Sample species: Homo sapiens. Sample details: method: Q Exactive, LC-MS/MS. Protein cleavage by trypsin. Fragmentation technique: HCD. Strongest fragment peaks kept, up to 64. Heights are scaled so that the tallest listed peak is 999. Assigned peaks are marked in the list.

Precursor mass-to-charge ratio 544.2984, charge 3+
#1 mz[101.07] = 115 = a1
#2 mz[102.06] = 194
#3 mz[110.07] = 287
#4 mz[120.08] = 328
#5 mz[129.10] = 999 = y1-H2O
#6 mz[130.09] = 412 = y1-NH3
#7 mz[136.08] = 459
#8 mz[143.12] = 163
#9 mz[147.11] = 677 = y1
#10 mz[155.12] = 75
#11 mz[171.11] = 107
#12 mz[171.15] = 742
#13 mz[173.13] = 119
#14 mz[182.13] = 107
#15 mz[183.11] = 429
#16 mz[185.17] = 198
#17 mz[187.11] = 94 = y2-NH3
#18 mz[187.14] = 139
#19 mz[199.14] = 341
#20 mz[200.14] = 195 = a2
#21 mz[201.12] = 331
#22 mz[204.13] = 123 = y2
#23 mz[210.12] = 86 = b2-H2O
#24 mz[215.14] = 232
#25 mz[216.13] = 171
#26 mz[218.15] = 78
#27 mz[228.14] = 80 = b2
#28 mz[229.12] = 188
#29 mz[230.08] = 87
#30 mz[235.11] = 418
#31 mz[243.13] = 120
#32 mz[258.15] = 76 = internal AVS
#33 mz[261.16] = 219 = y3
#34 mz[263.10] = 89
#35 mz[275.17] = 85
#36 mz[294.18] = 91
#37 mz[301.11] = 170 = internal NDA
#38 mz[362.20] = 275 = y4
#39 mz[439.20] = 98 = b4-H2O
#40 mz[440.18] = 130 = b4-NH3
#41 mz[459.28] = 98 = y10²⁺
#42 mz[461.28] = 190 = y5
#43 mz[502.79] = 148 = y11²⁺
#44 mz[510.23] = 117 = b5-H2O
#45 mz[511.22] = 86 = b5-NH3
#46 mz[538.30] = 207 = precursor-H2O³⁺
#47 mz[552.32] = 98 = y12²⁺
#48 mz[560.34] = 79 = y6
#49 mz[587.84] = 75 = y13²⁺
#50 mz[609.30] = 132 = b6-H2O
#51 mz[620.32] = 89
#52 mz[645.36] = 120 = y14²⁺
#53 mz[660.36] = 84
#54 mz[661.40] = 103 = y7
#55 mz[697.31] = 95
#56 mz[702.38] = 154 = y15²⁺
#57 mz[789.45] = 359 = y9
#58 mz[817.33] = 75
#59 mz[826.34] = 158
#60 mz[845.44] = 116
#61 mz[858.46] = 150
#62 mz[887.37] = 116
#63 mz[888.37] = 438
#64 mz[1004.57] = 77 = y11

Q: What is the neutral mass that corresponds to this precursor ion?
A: With 1.00728 as the proton mass, (m/z − 1.00728) × 3 = 1629.873 Da.

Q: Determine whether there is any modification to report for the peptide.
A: No, none.

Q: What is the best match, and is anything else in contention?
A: QVNDAVSKGATVVTGGK - 99%

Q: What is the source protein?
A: Succinate-semialdehyde dehydrogenase, mitochondrial (ALDH5A1, P51649), residues 395 to 411.